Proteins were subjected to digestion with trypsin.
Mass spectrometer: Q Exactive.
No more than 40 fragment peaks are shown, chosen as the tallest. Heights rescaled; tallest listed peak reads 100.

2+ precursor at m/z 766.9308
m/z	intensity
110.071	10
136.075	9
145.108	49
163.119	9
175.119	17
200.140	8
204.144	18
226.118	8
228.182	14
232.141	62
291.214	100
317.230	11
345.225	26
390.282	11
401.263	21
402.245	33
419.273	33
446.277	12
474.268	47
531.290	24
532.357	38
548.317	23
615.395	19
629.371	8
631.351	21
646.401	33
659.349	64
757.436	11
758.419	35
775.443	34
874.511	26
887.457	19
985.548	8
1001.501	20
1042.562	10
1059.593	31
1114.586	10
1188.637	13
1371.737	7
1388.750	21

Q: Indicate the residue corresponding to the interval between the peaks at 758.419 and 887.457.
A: It works out to 129.038, which fits glutamate (E) (residue mass 129.043).

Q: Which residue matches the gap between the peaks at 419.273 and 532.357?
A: The separation is 113.084, consistent with leucine or isoleucine (L/I) at residue mass 113.084.

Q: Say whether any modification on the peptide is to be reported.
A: Yes, an iTRAQ 4-plex tag on the N-terminus and an iTRAQ 4-plex tag on K11.

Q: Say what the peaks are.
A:
291.214 y1 +K[iTRAQ4plex]
419.273 y2 +Q
532.357 y3 +L
646.401 y4 +N
775.443 y5 +E
874.511 y6 +V
1059.593 y8 +GQ
1188.637 y9 +E
232.141 b1 +[iTRAQ4plex]-S
345.225 b2 +L
474.268 b3 +E
531.290 b4 +G
659.349 b5 +Q
758.419 b6 +V
887.457 b7 +E
1001.501 b8 +N
1114.586 b9 +L
401.263 y2-18
402.245 y2-17
629.371 y4-17
757.436 y5-18
985.548 y7-17
1042.562 y8-17
204.144 a1
317.230 a2
446.277 a3
631.351 a5
145.108 intact tag

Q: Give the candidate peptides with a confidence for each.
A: [iTRAQ4plex]-SLEGQVENLQK[iTRAQ4plex] - firm, 99%

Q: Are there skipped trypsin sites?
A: None.